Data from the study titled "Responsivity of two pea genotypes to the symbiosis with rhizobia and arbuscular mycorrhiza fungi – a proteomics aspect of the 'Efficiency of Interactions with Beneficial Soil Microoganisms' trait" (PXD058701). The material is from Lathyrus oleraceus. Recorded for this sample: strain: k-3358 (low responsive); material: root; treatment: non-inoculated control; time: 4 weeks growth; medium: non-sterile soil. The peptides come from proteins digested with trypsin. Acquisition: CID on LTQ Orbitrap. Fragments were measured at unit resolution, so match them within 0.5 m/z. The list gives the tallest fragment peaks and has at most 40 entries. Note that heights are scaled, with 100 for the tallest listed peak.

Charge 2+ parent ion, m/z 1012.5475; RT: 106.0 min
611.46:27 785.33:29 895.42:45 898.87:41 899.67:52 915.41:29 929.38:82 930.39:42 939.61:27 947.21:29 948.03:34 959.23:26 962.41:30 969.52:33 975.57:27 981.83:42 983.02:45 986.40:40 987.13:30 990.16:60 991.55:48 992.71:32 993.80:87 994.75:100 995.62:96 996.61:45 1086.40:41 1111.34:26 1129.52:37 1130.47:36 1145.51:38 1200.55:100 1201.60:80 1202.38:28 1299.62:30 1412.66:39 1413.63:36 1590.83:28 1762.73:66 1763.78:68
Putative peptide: GLNIVDLVALSGSHTIGDSR
Match confidence: 90%
PTMs: none | Molecular formula: C86H146N26O30 | Calculated mass: 2023.0698 Da | Precursor mass error: +5.2 ppm | Explained intensity: 42% | Cleavages seen: 8 of 19 | Protein's organism: Pisum sativum | Stretches of unproven order: G1-D6, L10-S11, G12-S13, H14-I16, G17-D18, S19-R20
Peak annotations:
785.33	y7
895.42	b9
929.38	y9
930.39	y9 isotope
991.55	b10-NH3
992.71	b10-NH3 isotope
1129.52	y11
1200.55	y12
1201.60	y12 isotope
1299.62	y13
1412.66	y14
1413.63	y14 isotope
1590.83	b16
1762.73	b18
1763.78	b18 isotope